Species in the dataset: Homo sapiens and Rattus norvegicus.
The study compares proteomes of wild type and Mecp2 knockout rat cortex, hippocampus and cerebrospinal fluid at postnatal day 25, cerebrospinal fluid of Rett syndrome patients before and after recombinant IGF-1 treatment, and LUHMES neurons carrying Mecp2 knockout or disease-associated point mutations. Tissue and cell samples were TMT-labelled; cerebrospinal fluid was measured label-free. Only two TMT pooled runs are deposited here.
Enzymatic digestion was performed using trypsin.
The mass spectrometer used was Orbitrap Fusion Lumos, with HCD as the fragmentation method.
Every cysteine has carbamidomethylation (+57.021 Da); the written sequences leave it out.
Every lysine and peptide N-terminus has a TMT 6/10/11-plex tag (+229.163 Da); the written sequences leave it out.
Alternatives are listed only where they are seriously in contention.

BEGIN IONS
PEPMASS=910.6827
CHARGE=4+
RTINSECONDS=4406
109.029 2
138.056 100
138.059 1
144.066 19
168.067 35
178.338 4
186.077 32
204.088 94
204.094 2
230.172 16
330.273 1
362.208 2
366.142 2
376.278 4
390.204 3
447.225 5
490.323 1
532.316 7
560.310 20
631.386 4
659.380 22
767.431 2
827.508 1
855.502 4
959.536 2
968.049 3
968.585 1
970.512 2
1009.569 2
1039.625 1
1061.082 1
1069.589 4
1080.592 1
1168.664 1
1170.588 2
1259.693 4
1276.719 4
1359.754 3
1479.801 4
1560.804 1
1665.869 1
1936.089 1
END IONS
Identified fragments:
| m/z | ion |
|---|---|
| 376.278 | y1 +K |
| 490.323 | y2 +N |
| 767.431 | y4 +NY |
| 1080.592 | y7 +LAE |
| 1276.719 | y9 +PV |
| 390.204 | b1 +C |
| 447.225 | b2 +G |
| 560.310 | b3 +L |
| 659.380 | b4 +V |
| 855.502 | b6 +PV |
| 968.585 | b7 +L |
| 1039.625 | b8 +A |
| 1168.664 | b9 +E |
| 1259.693 | y9-NH3 |
| 362.208 | a1 |
| 532.316 | a3 |
| 631.386 | a4 |
| 827.508 | a6 |
| 138.056 | HexNAc fragment |
| 144.066 | HexNAc fragment |
| 168.067 | HexNAc-2H2O |
| 186.077 | HexNAc-H2O |
| 204.088 | HexNAc |
| 366.142 | HexHexNAc |
| 968.049 | Y0++ |
| 1069.589 | Y1++ |
| 230.172 | intact tag |
Peptide call: CGLVPVLAENYN[Glycan:HexNAc6Hex3]K [strong, 90%]
Monoisotopic mass: 3638.7048 Da; Bond coverage: 10 of 12; Protein match: Serotransferrin (TF, P02787); Residues: 421-433